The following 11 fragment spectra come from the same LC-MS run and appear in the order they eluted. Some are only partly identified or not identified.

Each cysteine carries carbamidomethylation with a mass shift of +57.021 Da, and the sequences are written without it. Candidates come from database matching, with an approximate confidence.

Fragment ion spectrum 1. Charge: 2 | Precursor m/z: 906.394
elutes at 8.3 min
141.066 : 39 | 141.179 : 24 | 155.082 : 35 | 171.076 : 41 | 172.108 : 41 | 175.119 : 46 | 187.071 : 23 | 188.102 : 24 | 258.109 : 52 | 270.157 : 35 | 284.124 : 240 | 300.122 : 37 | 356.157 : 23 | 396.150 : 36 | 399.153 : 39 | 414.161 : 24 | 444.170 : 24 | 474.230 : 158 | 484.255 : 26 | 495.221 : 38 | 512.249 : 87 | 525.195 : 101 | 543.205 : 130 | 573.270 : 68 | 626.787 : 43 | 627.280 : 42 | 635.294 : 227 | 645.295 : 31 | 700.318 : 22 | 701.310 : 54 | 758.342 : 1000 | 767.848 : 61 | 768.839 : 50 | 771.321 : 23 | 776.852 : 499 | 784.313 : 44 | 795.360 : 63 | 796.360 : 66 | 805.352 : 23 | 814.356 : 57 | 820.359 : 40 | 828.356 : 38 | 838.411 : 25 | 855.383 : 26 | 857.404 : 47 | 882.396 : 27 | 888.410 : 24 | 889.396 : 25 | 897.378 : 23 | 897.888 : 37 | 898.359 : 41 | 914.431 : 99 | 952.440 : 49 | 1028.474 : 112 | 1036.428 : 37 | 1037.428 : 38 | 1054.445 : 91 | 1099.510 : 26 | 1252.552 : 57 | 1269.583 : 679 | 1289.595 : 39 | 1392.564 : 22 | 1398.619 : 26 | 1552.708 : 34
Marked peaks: 155.082: PG internal, 171.076: P[Oxidation]G internal, 175.119: y(1), 187.071: GE internal, 284.124: PGE internal, 356.157: P[Oxidation]GAN internal, 396.150: b(5)-H2O, 414.161: b(5), 474.230: y(4), 512.249: P[Oxidation]GANGV internal, 525.195: b(6)-H2O, 543.205: b(6), 626.787: y(13)-NH3²⁺, 627.280: y(6)-H2O, 635.294: y(13)²⁺, 645.295: y(6), 758.342: y(7), 767.848: y(16)-H2O²⁺, 776.852: y(16)²⁺, 784.313: b(9), 820.359: y(17)²⁺, 857.404: y(8), 897.378: prec-H2O²⁺, 897.888: prec-NH3²⁺, 898.359: b(10), 914.431: y(9), 1028.474: y(10), 1036.428: b(12)-H2O, 1037.428: b(12)-NH3, 1054.445: b(12), 1099.510: y(11), 1252.552: y(13)-NH3, 1269.583: y(13), 1398.619: y(14), 1552.708: y(16)
ID: DGSPGEP[Oxidation]GANGVP[Oxidation]GNP[Oxidation]GER (0.75)
Observed mass: 1810.773 Da

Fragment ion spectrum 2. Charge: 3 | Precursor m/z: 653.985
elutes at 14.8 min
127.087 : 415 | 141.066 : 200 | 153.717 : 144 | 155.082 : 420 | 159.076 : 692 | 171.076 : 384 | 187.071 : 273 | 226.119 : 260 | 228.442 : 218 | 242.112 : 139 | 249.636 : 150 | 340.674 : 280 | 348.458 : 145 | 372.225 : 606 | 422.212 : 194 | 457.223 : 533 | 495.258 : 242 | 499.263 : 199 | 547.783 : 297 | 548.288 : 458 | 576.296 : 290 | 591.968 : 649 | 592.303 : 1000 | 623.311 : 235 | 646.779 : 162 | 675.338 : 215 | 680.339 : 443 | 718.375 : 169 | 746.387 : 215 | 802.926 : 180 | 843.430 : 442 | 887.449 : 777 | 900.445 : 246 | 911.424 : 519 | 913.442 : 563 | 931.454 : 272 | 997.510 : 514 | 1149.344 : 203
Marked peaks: 159.076: a(2), 187.071: b(2), 226.119: GPA internal, 422.212: y(8)²⁺, 495.258: P[Oxidation]GPAGV internal, 499.263: y(10)²⁺, 547.783: y(11)²⁺, 576.296: y(12)²⁺, 591.968: y(19)³⁺, 592.303: y(19)³⁺+i, 675.338: y(6), 718.375: y(15)²⁺, 746.387: y(7), 843.430: y(8), 887.449: y(19)²⁺, 900.445: y(9), 997.510: y(10)
ID: GEP[Oxidation]GPAGVQGPPGPAGEEGKR (0.35)
Observed mass: 1958.933 Da

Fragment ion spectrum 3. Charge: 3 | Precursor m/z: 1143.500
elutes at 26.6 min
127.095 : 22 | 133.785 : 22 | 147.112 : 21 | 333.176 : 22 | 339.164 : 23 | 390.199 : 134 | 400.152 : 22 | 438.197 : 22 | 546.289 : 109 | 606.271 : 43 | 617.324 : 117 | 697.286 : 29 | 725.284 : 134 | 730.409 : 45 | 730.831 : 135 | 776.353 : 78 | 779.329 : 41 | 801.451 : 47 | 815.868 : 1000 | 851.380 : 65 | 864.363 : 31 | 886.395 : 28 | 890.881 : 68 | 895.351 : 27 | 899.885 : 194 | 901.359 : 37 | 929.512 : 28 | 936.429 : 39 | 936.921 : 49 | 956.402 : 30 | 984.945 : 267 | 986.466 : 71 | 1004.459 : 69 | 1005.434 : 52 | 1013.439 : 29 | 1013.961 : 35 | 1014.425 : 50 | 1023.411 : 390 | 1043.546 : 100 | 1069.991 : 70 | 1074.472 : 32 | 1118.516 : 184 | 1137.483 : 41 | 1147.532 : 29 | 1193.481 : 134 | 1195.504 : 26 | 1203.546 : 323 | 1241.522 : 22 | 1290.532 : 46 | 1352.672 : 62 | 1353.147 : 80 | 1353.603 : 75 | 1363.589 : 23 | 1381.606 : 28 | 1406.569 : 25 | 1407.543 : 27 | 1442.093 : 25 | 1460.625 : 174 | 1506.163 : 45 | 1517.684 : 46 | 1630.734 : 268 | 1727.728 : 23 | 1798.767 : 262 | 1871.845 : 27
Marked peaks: 147.112: y(1), 333.176: y(3), 339.164: PP[Oxidation]GA internal, 390.199: y(4), 400.152: b(5)-H2O, 438.197: P[Oxidation]GPP[Oxidation]G internal, 546.289: y(6), 617.324: y(7), 697.286: a(8), 725.284: b(8), 730.409: y(8), 730.831: y(16)²⁺, 779.329: b(17)²⁺, 801.451: y(9), 815.868: y(18)²⁺, 851.380: y(19)²⁺, 864.363: b(19)²⁺, 890.881: b(20)-H2O²⁺, 895.351: b(10), 899.885: b(20)²⁺, 929.512: y(11), 936.429: y(21)²⁺, 956.402: b(21)²⁺, 984.945: y(22)²⁺, 1004.459: y(23)-H2O²⁺, 1023.411: b(11), 1043.546: y(13), 1069.991: y(24)²⁺, 1118.516: y(25)²⁺, 1137.483: prec-H2O³⁺, 1193.481: b(13), 1203.546: y(27)²⁺, 1290.532: b(14), 1363.589: y(15), 1406.569: b(31)²⁺, 1442.093: b(32)²⁺, 1460.625: b(16), 1506.163: y(33)²⁺, 1517.684: y(17), 1630.734: y(18), 1727.728: b(19), 1798.767: b(20), 1871.845: y(21)
ID: GSEGSP[Oxidation]GHP[Oxidation]GQP[Oxidation]GPP[Oxidation]GPP[Oxidation]GAP[Oxidation]GPCCGGGAAIAGVGGEK (0.70)
Observed mass: 3427.478 Da

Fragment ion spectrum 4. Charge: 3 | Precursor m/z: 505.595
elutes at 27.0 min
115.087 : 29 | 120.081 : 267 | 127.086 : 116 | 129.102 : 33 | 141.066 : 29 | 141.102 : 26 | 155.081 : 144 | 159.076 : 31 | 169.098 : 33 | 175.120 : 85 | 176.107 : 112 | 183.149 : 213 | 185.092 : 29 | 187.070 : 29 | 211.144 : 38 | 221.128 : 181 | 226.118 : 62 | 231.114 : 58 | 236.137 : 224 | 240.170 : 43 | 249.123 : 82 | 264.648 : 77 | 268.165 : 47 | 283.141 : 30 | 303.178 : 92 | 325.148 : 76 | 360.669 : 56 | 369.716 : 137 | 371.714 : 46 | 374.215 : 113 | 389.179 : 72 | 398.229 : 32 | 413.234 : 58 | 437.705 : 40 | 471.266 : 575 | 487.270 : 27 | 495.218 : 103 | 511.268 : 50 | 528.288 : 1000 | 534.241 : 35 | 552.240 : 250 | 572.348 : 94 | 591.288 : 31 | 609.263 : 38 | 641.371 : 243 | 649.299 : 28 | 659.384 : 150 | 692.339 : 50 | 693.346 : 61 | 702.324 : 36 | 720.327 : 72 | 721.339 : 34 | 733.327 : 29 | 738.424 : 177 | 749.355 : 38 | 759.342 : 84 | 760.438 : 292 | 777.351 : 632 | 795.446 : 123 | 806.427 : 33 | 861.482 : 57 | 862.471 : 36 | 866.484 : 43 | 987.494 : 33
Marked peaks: 127.086: GP-CO internal, 141.066: T[Dehydrated]G internal, 141.102: PA-CO internal, 155.081: GP internal, 159.076: a(2), 169.098: PA internal, 175.120: y(1), 183.149: PI-CO internal, 187.070: b(2), 211.144: PI internal, 226.118: GPA internal, 236.137: y(5)²⁺, 264.648: y(6)²⁺, 268.165: GPI internal, 283.141: GPAG internal, 303.178: y(3), 369.716: y(8)²⁺, 374.215: y(4), 398.229: y(9)²⁺, 471.266: y(5), 495.218: b(6), 528.288: y(6), 552.240: b(7), 641.371: y(7), 649.299: b(8), 692.339: a(9), 702.324: b(9)-H2O, 720.327: b(9), 738.424: y(8), 749.355: a(10), 759.342: b(10)-H2O, 777.351: b(10), 795.446: y(9), 866.484: y(10), 987.494: b(12)
ID: GET[Dehydrated]GPAGPAGPIGPAGAR (0.80)
Observed mass: 1513.763 Da

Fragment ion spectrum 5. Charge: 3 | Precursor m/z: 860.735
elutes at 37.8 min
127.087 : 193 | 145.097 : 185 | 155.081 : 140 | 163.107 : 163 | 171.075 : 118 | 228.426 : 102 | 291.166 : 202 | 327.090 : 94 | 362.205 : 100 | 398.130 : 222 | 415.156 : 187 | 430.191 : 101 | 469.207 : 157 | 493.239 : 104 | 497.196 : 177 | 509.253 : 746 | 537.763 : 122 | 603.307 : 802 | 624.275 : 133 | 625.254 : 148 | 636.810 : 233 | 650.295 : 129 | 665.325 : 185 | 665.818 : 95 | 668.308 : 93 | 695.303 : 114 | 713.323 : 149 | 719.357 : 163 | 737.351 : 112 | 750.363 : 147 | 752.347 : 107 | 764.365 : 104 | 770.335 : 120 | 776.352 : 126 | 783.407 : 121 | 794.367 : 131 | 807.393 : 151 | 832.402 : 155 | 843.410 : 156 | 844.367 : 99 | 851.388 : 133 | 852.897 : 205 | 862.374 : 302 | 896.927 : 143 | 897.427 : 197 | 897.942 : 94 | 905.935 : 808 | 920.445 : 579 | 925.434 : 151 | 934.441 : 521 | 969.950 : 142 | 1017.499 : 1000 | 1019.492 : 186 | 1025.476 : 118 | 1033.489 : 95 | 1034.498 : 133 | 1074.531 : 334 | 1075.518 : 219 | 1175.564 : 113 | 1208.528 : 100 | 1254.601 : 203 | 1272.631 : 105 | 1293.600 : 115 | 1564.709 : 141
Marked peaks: no ion series assigned
ID: not identified
Observed mass: 2579.183 Da

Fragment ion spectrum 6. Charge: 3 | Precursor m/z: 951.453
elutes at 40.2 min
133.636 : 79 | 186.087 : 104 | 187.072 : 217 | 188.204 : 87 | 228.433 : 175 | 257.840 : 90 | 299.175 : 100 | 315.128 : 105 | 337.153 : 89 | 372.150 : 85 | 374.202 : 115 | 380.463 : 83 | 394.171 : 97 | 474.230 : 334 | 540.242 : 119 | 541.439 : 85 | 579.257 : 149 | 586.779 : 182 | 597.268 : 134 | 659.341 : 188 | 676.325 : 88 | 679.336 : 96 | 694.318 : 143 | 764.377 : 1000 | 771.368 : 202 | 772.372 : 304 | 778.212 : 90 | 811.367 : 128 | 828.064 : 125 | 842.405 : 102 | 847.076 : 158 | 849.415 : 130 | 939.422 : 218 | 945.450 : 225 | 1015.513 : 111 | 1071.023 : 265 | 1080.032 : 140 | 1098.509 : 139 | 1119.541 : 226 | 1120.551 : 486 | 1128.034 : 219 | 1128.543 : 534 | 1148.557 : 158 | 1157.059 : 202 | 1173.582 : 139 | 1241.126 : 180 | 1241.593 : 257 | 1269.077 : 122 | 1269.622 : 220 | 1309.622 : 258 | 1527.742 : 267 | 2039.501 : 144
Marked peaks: no ion series assigned
ID: unknown
Observed mass: 2851.337 Da

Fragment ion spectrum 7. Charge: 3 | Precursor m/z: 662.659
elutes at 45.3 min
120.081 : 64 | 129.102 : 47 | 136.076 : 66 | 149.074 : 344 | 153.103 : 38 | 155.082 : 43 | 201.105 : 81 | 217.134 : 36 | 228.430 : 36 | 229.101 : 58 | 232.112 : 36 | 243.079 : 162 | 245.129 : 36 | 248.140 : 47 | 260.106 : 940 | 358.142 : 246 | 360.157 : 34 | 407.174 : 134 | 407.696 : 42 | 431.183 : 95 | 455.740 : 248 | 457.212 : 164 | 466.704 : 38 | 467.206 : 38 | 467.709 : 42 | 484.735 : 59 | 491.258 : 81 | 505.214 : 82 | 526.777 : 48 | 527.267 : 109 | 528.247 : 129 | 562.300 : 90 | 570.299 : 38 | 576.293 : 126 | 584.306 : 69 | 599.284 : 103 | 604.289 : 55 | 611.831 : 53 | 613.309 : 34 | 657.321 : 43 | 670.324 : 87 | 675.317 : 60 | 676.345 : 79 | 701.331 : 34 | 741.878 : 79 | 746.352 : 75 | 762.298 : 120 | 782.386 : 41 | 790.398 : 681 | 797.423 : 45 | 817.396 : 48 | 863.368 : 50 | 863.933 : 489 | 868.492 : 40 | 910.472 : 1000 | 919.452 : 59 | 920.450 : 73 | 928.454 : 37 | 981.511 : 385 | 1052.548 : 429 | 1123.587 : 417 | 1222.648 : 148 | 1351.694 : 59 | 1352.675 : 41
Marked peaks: 120.081: imm F, 129.102: y(1)-H2O, 155.082: GP internal, 201.105: PM-CO internal, 217.134: FP-CO internal, 229.101: PM internal, 232.112: a(2), 243.079: b(2)-NH3, 245.129: FP internal, 260.106: b(2), 358.142: PME internal, 360.157: MEV internal, 407.174: b(3), 455.740: y(9)²⁺, 457.212: PMEV internal, 491.258: y(10)²⁺, 505.214: FPME internal, 526.777: y(11)²⁺, 527.267: y(16)³⁺, 528.247: PMEVA internal, 562.300: y(12)²⁺, 576.293: y(17)³⁺, 584.306: y(6), 599.284: PMEVAA internal, 611.831: y(13)²⁺, 676.345: y(14)²⁺, 741.878: y(15)²⁺, 790.398: y(16)²⁺, 797.423: y(8), 863.933: y(17)²⁺, 910.472: y(9), 919.452: y(18)-NH3²⁺, 981.511: y(10), 1052.548: y(11), 1123.587: y(12), 1222.648: y(13), 1351.694: y(14)
ID: MQFPMEVAAAP[Oxidation]GRP[Oxidation]GPP[Oxidation]GK (0.65)
Observed mass: 1984.955 Da

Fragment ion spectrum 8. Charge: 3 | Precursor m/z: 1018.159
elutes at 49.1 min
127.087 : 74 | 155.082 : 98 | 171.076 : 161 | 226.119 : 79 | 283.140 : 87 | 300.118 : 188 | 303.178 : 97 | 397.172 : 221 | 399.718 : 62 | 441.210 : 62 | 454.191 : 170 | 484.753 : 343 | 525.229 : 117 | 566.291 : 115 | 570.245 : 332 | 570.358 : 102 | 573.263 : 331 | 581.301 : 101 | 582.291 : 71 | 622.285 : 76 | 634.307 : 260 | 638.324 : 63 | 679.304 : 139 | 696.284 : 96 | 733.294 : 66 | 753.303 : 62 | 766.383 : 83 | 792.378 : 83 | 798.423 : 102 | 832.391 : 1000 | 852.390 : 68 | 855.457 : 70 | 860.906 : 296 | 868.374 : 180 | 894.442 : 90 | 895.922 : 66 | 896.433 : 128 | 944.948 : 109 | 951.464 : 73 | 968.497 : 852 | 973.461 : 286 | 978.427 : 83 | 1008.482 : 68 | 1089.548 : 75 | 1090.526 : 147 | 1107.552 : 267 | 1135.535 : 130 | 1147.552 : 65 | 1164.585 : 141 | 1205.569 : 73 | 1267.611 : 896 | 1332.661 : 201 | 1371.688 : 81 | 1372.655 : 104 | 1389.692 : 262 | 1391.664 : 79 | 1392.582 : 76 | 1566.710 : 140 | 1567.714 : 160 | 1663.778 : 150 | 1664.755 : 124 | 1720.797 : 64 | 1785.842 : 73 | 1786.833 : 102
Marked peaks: 127.087: a(2), 155.082: b(2), 171.076: P[Oxidation]G internal, 226.119: PQ internal, 283.140: b(3), 300.118: P[Oxidation]GE internal, 303.178: y(3), 397.172: PP[Oxidation]GE internal, 399.718: y(8)²⁺, 484.753: y(10)²⁺, 581.301: b(6), 634.307: y(13)²⁺, 638.324: b(7), 766.383: b(8), 798.423: y(8), 832.391: y(17)²⁺, 852.390: y(18)-NH3²⁺, 855.457: y(9), 860.906: y(18)²⁺, 894.442: b(9), 944.948: y(20)²⁺, 951.464: b(10), 968.497: y(10), 973.461: y(21)²⁺, 1008.482: b(11), 1089.548: b(12)-H2O, 1090.526: b(12)-NH3, 1107.552: b(12), 1135.535: y(25)-NH3²⁺, 1147.552: b(13)-NH3, 1164.585: b(13), 1267.611: y(13), 1332.661: b(15), 1371.688: b(16)-H2O, 1372.655: b(16)-NH3, 1389.692: b(16), 1566.710: y(16), 1567.714: y(16)+i, 1663.778: y(17), 1720.797: y(18), 1785.842: b(20), 1786.833: b(20)+i
ID: GPQGLQGQQGGVGPAGPP[Oxidation]GEP[Oxidation]GEP[Oxidation]GPMGPIGAR (0.70)
Observed mass: 3051.455 Da

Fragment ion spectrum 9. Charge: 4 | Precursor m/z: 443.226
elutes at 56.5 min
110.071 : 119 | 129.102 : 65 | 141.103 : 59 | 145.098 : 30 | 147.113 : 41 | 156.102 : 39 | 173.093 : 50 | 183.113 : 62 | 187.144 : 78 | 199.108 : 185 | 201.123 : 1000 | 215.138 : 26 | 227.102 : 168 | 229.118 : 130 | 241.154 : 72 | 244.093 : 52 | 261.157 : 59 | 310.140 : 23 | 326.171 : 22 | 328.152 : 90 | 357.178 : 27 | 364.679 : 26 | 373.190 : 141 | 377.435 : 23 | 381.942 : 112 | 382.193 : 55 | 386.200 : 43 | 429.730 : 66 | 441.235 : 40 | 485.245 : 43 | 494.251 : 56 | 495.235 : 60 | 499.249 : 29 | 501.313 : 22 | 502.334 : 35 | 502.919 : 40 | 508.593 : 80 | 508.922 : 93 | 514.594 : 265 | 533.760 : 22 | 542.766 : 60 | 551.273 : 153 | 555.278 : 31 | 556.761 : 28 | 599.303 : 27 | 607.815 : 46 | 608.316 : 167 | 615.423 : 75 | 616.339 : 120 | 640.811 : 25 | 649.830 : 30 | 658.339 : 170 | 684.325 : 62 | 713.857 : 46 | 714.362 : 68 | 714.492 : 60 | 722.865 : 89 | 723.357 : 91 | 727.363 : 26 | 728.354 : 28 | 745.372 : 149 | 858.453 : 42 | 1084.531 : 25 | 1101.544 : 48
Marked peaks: 110.071: imm H, 129.102: y(1)-H2O, 147.113: y(1), 187.144: TL-CO internal, 199.108: PE-CO internal, 201.123: a(2), 215.138: TL internal, 227.102: PE internal, 229.118: b(2), 244.093: NE internal, 261.157: y(2), 310.140: PET-H2O internal, 326.171: b(3), 328.152: PET internal, 357.178: LNE internal, 364.679: y(6)-NH3²⁺, 373.190: y(6)²⁺, 386.200: y(13)⁴⁺, 429.730: y(7)²⁺, 441.235: LPET internal, 485.245: y(8)-H2O²⁺, 494.251: y(8)²⁺, 495.235: y(4), 514.594: y(13)³⁺, 542.766: y(9)-NH3²⁺, 551.273: y(9)²⁺, 555.278: PETLN internal, 599.303: y(10)-NH3²⁺, 607.815: y(10)²⁺, 608.316: y(5), 649.830: y(11)-NH3²⁺, 658.339: y(11)²⁺, 713.857: y(12)-H2O²⁺, 714.362: y(12)-H2O²⁺+i, 722.865: y(12)²⁺, 727.363: y(6)-H2O, 728.354: y(6)-NH3, 745.372: y(6), 858.453: y(7), 1084.531: y(9)-NH3, 1101.544: y(9)
ID: DLPETLNELHLD[Dehydrated]HNK (0.85)
Monoisotopic mass: 1768.8744 Da
Observed mass: 1768.875 Da

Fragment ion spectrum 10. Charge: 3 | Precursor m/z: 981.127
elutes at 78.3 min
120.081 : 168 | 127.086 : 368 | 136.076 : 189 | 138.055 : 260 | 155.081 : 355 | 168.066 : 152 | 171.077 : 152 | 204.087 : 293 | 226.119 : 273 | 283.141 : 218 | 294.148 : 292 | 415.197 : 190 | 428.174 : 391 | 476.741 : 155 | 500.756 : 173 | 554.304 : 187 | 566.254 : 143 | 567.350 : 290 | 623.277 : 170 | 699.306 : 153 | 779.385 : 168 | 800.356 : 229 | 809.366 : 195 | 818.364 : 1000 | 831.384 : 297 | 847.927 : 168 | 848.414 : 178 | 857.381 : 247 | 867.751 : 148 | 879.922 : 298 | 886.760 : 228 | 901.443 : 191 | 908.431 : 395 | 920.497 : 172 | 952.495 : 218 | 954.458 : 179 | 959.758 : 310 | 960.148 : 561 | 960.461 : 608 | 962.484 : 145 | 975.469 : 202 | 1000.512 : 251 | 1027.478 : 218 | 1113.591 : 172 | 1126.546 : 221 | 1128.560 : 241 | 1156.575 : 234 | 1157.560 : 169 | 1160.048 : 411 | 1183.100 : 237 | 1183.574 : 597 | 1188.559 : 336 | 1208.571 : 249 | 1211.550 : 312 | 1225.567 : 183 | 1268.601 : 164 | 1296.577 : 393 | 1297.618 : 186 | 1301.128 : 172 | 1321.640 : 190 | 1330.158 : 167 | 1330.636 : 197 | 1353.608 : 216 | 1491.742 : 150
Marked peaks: 127.086: a(2), 155.081: b(2), 283.141: GPQ internal, 294.148: y(2), 566.254: b(6), 623.277: b(7), 831.384: y(14)²⁺, 879.922: y(15)²⁺, 886.760: y(25)³⁺, 908.431: y(16)²⁺, 975.469: prec-NH3³⁺, 1027.478: b(11), 1126.546: b(12), 1160.048: y(21)²⁺, 1188.559: y(22)²⁺, 1211.550: b(24)²⁺, 1301.128: y(24)²⁺
ID: GPEGPQGPP[Oxidation]GHVGPP[Oxidation]GPDECEILDIIM[Oxidation]K (0.35)
Observed mass: 2940.359 Da

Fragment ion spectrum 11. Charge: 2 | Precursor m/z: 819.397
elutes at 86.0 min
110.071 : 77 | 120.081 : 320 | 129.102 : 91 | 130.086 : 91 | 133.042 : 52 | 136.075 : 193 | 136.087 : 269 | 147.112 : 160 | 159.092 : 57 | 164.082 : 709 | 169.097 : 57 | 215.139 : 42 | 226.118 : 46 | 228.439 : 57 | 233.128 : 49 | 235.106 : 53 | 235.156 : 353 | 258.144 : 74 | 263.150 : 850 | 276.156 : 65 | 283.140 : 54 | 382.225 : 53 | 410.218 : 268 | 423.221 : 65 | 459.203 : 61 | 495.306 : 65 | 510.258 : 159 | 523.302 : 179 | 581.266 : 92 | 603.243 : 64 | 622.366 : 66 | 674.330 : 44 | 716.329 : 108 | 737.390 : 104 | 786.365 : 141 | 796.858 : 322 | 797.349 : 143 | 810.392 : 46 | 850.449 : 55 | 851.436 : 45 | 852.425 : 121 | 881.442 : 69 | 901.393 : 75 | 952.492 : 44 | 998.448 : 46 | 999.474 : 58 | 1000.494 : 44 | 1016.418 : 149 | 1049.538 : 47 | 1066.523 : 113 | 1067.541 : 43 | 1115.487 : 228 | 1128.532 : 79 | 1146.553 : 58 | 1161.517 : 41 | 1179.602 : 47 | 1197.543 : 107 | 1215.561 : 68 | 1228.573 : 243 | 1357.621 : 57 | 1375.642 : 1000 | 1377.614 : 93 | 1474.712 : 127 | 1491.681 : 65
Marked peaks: 110.071: imm H, 120.081: imm F, 129.102: y(1)-H2O, 130.086: y(1)-NH3, 136.087: a(1), 147.112: y(1), 164.082: b(1), 235.106: SF internal, 235.156: a(2), 258.144: y(2)-H2O, 263.150: b(2), 276.156: y(2), 382.225: a(3), 410.218: b(3), 423.221: y(3), 495.306: a(4), 510.258: y(4), 523.302: b(4), 622.366: b(5), 737.390: b(6), 786.365: y(6), 810.392: prec-H2O²⁺, 852.425: b(7), 901.393: y(7), 1016.418: y(8), 1115.487: y(9), 1128.532: b(9), 1215.561: b(10), 1228.573: y(10), 1357.621: y(11)-H2O, 1375.642: y(11), 1474.712: y(12), 1491.681: b(12)
ID: [Delta:H(2)C(2)]-HVFIVDDFESFEK (0.80)
Observed mass: 1636.779 Da

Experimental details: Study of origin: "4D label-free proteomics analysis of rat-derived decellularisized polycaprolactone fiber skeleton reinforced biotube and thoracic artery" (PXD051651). Sample source (organism): Rattus norvegicus. The study profiles the proteins in two decellularized rat-derived scaffolds to judge their capacity to induce vascular regeneration as vascular grafts. It compares a decellularized polycaprolactone fiber skeleton reinforced biotube with decellularized thoracic artery using label-free proteomics. Recorded for this sample: material: decellularized polycaprolactone fiber reinforced biotube. Proteins were cut into peptides with trypsin. The instrument was Orbitrap Fusion, and the fragmentation method was HCD.